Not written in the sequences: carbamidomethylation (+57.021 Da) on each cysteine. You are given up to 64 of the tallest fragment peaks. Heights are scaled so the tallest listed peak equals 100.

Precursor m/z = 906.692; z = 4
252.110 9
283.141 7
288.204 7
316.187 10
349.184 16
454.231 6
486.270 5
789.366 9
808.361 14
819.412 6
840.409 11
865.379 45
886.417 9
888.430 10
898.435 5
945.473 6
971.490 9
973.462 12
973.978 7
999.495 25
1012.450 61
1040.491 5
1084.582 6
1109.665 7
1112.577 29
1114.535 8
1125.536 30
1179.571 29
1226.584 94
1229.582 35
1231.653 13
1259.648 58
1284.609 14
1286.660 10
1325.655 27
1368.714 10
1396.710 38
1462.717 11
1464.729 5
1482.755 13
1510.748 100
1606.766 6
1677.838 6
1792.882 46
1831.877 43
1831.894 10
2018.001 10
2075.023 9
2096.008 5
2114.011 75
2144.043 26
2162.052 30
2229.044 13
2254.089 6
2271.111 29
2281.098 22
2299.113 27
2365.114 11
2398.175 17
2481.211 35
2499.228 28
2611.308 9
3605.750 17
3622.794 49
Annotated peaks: 252.110 -> internal HN, 283.141 -> internal NPA, 349.184 -> y(3), 486.270 -> b(4), 808.361 -> y(7), 865.379 -> y(8), 886.417 -> b(8), 888.430 -> b(16)-NH3++, 945.473 -> b(17)++, 973.462 -> y(19)++, 973.978 -> b(18)++, 999.495 -> b(9), 1012.450 -> y(9), 1084.582 -> a(10), 1112.577 -> b(10), 1114.535 -> y(22)++, 1125.536 -> y(10), 1179.571 -> y(33)+++, 1226.584 -> y(11), 1231.653 -> a(11), 1259.648 -> b(11), 1325.655 -> y(12), 1368.714 -> a(12), 1396.710 -> b(12), 1462.717 -> y(13), 1482.755 -> a(13), 1510.748 -> b(13), 1606.766 -> y(15), 1792.882 -> b(16), 1831.877 -> y(18), 2018.001 -> b(19), 2075.023 -> b(20), 2096.008 -> y(21)-H2O, 2114.011 -> y(21), 2144.043 -> b(21)-H2O, 2162.052 -> b(21), 2271.111 -> a(22), 2281.098 -> b(22)-H2O, 2299.113 -> b(22), 2365.114 -> y(23), 2398.175 -> b(23), 2481.211 -> b(24)-H2O, 2499.228 -> b(24)
Candidates:
1. SELRPGDMLLFHNPANPGAGSHVTLFGGWTDSSR: very high, 99%
PTMs: none
Bond coverage: 22 of 33
Protein: NlpC/P60 domain-containing protein (SRIMR7_26005, A0ABY3Z630)
Protein positions: 183-216
Organism: Streptomyces rimosus
Neutral mass: 3622.739 Da
Residues the ladder does not order: E2-R4, P5-M8, P14-A15, G28-D31, S32-R34

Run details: The origin of the sample is Streptomyces rimosus subsp. rimosus. Experimental condition: material: cells. The protease used was trypsin. Measurements were performed with Q Exactive HF as the instrument. Multiply charged fragments may be listed at their singly charged m/z, since the data were charge-deconvoluted.